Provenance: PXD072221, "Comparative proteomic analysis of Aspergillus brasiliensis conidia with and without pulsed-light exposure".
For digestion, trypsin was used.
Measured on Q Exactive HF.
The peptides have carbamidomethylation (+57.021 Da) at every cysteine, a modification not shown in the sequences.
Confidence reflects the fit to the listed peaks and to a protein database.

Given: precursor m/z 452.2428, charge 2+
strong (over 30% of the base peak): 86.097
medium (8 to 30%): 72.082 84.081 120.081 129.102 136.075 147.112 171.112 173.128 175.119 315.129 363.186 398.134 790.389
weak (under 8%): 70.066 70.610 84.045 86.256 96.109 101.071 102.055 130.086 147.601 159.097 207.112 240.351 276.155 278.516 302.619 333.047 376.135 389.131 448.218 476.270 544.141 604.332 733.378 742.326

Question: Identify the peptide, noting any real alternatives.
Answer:
#1 IGEQLSEK, near certain

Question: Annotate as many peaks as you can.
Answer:
  147.112 y1
  276.155 y2
  363.186 y3
  476.270 y4
  604.332 y5
  733.378 y6
  790.389 y7
  171.112 b2
  129.102 y1-H2O
  130.086 y1-NH3
  315.129 internal GEQ
  84.045 immonium E-H2O
  84.081 immonium K-NH3
  86.097 immonium L/I
  101.071 immonium Q
  102.055 immonium E

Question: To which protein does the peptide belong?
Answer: Phosphatase PP2A regulatory subunit A/Splicing factor 3B subunit 1-like HEAT repeat domain-containing protein (ASPBRDRAFT_31397, A0A1L9UFR0), residues 115 to 122.

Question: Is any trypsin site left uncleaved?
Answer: Count: 0.